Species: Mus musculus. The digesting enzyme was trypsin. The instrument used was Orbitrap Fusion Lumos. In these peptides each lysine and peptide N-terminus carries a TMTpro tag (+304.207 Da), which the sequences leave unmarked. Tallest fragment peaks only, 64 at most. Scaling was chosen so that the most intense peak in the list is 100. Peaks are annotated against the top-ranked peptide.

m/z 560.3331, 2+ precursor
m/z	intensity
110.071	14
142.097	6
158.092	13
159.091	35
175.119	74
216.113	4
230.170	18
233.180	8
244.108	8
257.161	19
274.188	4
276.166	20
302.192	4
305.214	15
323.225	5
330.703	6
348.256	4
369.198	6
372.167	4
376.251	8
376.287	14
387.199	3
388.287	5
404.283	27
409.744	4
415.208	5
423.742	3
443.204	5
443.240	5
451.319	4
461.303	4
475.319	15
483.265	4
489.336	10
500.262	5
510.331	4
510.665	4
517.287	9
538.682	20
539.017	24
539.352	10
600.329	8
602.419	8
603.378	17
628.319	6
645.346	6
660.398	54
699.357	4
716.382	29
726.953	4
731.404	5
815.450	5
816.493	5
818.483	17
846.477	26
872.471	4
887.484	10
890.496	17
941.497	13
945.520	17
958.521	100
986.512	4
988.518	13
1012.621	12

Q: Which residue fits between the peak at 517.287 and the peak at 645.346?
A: The gap is 128.059, which matches glutamine (Q), residue mass 128.059.

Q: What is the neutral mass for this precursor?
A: 1118.652 Da, i.e. (m/z − 1.00728) × 2.

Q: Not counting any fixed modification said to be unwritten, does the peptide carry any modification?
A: Nope.

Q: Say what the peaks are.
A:
175.119	y1
274.188	y2
517.287	y4
645.346	y5
716.382	y6
404.283	b1
475.319	b2
603.378	b3
660.398	b4
846.477	b5
158.092	y1-NH3
257.161	y2-NH3
443.240	y3-NH3
500.262	y4-NH3
628.319	y5-NH3
699.357	y6-NH3
376.287	a1
818.483	a5
216.113	int(GW-CO)
244.108	int(GW)
372.167	int(QGW)
443.204	int(AQGW)
159.091	immonium W
305.214	cleaved tag

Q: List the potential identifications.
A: VAQGWVR (0.99)

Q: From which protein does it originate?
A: Myozenin-3 (Myoz3, Q8R4E4), residues 231 to 237.